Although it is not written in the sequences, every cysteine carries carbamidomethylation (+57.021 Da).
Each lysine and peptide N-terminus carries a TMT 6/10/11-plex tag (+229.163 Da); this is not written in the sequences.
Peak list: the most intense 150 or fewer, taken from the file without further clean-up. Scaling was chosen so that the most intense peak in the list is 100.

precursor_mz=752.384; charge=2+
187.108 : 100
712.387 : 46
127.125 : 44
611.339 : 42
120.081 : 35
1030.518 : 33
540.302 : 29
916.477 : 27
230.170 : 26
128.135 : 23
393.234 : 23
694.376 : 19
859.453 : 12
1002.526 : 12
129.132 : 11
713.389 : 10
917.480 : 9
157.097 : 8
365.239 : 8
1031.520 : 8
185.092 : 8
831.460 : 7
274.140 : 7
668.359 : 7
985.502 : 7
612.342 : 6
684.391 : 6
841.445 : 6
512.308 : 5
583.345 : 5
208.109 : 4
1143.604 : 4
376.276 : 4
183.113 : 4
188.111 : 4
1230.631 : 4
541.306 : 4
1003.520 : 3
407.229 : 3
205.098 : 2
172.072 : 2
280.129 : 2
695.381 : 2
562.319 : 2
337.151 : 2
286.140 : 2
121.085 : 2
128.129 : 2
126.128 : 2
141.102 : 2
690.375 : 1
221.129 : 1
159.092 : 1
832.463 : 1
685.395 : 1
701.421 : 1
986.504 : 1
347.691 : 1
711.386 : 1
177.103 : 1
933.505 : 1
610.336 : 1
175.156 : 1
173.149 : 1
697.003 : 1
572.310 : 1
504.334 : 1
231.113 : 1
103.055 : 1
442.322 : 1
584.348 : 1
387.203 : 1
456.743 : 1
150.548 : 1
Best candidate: YFATFGNLSSPA (confidence 99%)
Formula: C68[13C]4H103N14[15N]O20
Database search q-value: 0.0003
Assigned peaks: 120.081 immonium F; 121.085 immonium F 13C; 126.128 reporter ion; 127.125 reporter ion; 128.129 reporter ion; 128.135 reporter ion; 129.132 reporter ion; 157.097 internal-SP-28; 172.072 internal-GN; 177.103 internal-FG-28; 185.092 internal-SP; 187.108 y2; 188.111 y2 13C; 205.098 internal-FG; 230.170 whole tag; 274.140 y3; 365.239 a1; 393.234 b1; 512.308 a2; 540.302 b2; 541.306 b2 13C; 583.345 a3; 584.348 a3 13C; 611.339 b3; 612.342 b3 13C; 684.391 a4; 685.395 a4 13C; 694.376 b4-18; 695.381 b4-18 13C; 712.387 b4; 713.389 b4 13C; 831.460 a5; 832.463 a5 13C; 841.445 b5-18; 859.453 b5; 916.477 b6; 917.480 b6 13C; 1002.526 a7; 1030.518 b7; 1031.520 b7 13C; 1143.604 b8; 1230.631 b9

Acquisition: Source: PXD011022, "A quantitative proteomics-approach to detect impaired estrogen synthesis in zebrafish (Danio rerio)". The analysed material came from Danio rerio. Sample conditions: material: liver; time: 21 days exposure. The protease used was trypsin. Note that the instrument was Q Exactive.